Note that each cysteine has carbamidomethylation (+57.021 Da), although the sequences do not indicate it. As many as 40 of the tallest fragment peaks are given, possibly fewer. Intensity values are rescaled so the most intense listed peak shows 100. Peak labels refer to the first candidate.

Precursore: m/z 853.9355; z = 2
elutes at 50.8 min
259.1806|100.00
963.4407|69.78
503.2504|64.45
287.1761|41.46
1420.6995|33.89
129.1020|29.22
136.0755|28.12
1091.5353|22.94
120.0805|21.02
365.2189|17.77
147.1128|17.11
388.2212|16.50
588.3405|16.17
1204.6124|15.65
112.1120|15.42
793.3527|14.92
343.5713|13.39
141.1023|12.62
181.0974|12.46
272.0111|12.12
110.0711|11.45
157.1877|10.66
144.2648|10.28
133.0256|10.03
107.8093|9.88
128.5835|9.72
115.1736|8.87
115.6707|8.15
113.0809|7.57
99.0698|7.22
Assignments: 120.0805 = immonium F; 129.1020 = y(1)-18; 147.1128 = y(1); 259.1806 = a(2); 287.1761 = b(2); 365.2189 = y(3); 388.2212 = b(3); 503.2504 = b(4); 963.4407 = y(9); 1091.5353 = y(10); 1204.6124 = y(11); 1420.6995 = y(13)
Putative IDs:
* [Delta:H(2)C(2)]-FITDIKPDADAEFAK, 85%
PTMs: an acetaldehyde adduct on the N-terminus
Monoisotopic mass: 1705.8563 Da
Cleavages seen: 7 of 14
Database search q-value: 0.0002
Order taken from the database: F1-I2, P7-E12, F13-A14

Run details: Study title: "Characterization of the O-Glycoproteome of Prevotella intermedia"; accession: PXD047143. The sample comes from Prevotella intermedia ATCC 25611 = DSM 20706. Digestion enzyme: trypsin. Spectra from Orbitrap Fusion Lumos.